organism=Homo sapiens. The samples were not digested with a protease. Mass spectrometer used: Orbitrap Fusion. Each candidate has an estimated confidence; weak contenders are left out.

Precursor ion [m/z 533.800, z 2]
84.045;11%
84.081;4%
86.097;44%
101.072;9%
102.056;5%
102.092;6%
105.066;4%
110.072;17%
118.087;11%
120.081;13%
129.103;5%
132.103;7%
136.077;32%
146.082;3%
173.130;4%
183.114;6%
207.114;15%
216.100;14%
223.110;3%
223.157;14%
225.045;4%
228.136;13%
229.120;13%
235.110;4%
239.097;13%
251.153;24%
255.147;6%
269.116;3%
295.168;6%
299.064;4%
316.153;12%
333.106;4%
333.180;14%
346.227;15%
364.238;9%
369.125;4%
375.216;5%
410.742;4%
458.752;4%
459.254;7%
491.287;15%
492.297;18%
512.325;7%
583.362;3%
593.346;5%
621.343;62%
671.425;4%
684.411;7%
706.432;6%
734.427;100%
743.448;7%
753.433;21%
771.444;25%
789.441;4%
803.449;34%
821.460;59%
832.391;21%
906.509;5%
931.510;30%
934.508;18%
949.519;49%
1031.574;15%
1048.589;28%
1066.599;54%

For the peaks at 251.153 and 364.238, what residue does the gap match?
gap=113.085; residue=leucine or isoleucine (L/I); residue mass=113.084

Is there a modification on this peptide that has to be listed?
No reportable modification.

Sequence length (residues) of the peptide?
It has 9 residues.

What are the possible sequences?
HLLQELSQV
Conf.: 0.99
Alternatives: n/a

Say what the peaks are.
immonium E-H2O at 84.045, immonium L/I at 86.097, immonium Q at 101.072, immonium E at 102.056, immonium H at 110.072, y1 at 118.087, SQ internal at 216.100, a2 at 223.157, y2-H2O at 228.136, y2-NH3 at 229.120, b2 at 251.153, y3-NH3 at 316.153, y3 at 333.180, b3-H2O at 346.227, b3 at 364.238, b4 at 492.297, a5 at 593.346, b5 at 621.343, a6 at 706.432, b6 at 734.427, b7-H2O at 803.449, b7 at 821.460, b8-H2O at 931.510, b8 at 949.519, parent at 1066.599